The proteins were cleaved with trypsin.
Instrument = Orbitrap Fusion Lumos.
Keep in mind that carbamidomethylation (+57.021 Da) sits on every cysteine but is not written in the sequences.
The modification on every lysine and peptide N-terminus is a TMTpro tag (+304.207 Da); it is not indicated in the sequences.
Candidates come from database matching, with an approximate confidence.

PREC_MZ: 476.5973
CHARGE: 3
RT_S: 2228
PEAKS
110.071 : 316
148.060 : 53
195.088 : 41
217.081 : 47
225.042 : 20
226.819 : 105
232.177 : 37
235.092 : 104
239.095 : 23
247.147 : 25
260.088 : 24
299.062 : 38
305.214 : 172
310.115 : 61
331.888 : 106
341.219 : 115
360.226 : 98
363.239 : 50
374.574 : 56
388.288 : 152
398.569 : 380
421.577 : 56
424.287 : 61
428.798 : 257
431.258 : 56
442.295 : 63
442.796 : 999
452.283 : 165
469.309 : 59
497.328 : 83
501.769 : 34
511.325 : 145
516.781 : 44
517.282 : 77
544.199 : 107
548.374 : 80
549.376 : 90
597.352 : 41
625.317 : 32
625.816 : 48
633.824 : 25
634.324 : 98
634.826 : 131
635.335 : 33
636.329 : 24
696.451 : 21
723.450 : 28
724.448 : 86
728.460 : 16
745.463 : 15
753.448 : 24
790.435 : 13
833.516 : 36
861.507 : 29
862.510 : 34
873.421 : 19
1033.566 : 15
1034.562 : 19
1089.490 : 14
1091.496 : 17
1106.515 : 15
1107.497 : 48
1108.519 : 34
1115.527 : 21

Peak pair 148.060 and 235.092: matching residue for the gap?
The observed gap, 87.032, agrees with the residue mass of serine (S), 87.032.

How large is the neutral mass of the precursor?
The value is 1426.770 Da, the product of (m/z − 1.00728) and 3.

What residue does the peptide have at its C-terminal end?
It is glutamate (E).

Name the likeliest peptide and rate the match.
FKHGDSE
Confidence: 98%

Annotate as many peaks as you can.
148.060 = y1, 235.092 = y2, 544.199 = y5, 452.283 = b1, 442.796 = b2^2, 511.325 = b3^2, 597.352 = b5^2, 217.081 = y2-H2O, 424.287 = a1, 260.088 = int(GDS), 310.115 = int(HGD), 110.071 = H immonium, 305.214 = whole tag

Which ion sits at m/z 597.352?
Identity of m/z 597.352: b5^2 - the first 5 residues (FKHGD), charge 2+.